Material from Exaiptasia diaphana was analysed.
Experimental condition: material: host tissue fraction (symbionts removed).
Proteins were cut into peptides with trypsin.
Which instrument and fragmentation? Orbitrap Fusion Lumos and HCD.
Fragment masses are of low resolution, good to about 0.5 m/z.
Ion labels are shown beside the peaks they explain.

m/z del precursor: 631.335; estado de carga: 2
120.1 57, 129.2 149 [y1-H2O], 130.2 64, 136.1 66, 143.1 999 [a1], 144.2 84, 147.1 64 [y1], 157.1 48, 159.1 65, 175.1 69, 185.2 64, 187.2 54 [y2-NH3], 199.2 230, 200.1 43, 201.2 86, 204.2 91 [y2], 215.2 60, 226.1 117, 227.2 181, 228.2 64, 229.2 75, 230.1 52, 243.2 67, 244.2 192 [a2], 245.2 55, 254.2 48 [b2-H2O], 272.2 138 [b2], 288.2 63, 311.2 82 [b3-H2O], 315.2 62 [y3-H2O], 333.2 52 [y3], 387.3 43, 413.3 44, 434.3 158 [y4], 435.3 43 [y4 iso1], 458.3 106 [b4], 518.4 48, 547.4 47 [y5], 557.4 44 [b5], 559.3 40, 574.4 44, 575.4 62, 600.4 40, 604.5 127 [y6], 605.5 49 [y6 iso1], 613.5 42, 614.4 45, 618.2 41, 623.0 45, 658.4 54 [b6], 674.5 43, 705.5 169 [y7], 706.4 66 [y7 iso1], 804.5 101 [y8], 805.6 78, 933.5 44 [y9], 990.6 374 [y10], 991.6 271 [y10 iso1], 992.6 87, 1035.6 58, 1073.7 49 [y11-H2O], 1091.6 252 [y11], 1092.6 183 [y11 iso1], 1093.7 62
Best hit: (+57.02)-ITGEVTGLTEGK [more likely than not, 65%]
Neutral mass: 1260.655 Da